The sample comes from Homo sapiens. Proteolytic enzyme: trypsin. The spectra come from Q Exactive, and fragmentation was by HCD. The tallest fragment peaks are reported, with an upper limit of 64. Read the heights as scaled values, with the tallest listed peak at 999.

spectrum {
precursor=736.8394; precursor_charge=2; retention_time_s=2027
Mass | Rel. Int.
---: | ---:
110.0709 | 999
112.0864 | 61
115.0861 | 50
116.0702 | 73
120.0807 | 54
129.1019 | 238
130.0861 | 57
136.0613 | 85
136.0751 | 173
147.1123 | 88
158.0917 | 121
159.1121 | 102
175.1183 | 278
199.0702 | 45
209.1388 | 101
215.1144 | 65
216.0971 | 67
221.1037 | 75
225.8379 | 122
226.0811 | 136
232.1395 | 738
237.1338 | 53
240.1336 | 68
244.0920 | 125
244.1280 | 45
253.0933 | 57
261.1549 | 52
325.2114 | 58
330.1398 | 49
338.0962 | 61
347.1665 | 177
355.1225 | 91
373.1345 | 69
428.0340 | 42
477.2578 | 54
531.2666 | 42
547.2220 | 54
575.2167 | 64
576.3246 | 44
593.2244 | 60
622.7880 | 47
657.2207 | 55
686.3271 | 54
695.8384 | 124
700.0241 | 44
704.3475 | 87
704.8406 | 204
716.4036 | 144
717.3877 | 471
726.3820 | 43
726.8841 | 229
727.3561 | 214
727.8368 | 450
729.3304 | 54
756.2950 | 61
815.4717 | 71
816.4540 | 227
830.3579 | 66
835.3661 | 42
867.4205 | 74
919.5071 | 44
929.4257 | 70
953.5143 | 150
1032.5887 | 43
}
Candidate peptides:
  ENEM[Oxidation]HVGSLLN[Deamidated]GR (99%)
Modifications: oxidation on M4 and deamidation on N11
Calculated mass: 1471.6725 Da
Matched intensity: 60%
Bond coverage: 8 of 12
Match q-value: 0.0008
Species: Homo sapiens
Residues whose order the peaks leave open: E1-N2, G7-L10
Fragment assignments: 110.0709 immonium H | 112.0864 immonium R-NH3 | 158.0917 y1-NH3 | 175.1183 y1 | 209.1388 HV-CO internal | 215.1144 y2-NH3 | 216.0971 a2 | 226.0811 b2-H2O | 232.1395 y2 | 237.1338 HV internal | 244.0920 b2 | 244.1280 VGS internal | 330.1398 y3-NH3 | 347.1665 y3 | 355.1225 b3-H2O | 373.1345 b3 | 477.2578 y9 2+ | 657.2207 b5 | 704.8406 prec-CH4SO 2+ | 717.3877 y7 | 727.8368 prec-H2O 2+ | 756.2950 b6 | 816.4540 y8 | 953.5143 y9